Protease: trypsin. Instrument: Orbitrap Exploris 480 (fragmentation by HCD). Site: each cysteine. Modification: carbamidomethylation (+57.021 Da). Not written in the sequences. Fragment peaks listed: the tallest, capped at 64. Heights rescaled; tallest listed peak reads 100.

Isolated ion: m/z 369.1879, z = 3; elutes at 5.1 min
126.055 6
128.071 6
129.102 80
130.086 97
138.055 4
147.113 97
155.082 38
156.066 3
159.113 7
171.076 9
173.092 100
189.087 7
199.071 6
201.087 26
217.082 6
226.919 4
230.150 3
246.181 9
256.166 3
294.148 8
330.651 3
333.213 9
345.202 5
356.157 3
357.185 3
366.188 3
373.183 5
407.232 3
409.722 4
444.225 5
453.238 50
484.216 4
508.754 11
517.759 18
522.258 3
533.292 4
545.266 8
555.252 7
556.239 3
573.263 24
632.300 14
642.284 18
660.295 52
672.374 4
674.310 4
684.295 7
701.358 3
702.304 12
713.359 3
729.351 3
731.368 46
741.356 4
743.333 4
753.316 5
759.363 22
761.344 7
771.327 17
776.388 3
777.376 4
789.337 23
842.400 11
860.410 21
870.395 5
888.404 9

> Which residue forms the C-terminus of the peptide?
Lysine, i.e. K.

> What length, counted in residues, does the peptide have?
Residue count: 10.

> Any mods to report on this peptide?
None to report.

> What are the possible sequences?
AESERAESVK - 99%

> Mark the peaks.
147.113 -> y1 | 246.181 -> y2 | 333.213 -> y3 | 533.292 -> y5 | 345.202 -> y6^2 | 409.722 -> y7^2 | 453.238 -> y8^2 | 517.759 -> y9^2 | 201.087 -> b2 | 573.263 -> b5 | 129.102 -> y1-18 | 130.086 -> y1-17 | 672.374 -> y6-17 | 508.754 -> y9-18^2 | 555.252 -> b5-18 | 556.239 -> b5-17 | 173.092 -> a2 | 545.266 -> a5 | 189.087 -> int ES-28 | 199.071 -> int ES-18 | 217.082 -> int ES | 373.183 -> int SER

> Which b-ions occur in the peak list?
b2 and b5.

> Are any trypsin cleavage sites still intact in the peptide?
1, C-terminal to R5.

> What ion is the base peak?
Identity of m/z 173.092: a2 - the first 2 residues (AE), charge 1+, minus CO.

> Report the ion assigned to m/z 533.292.
Identity of m/z 533.292: y5 - the last 5 residues (AESVK), charge 1+.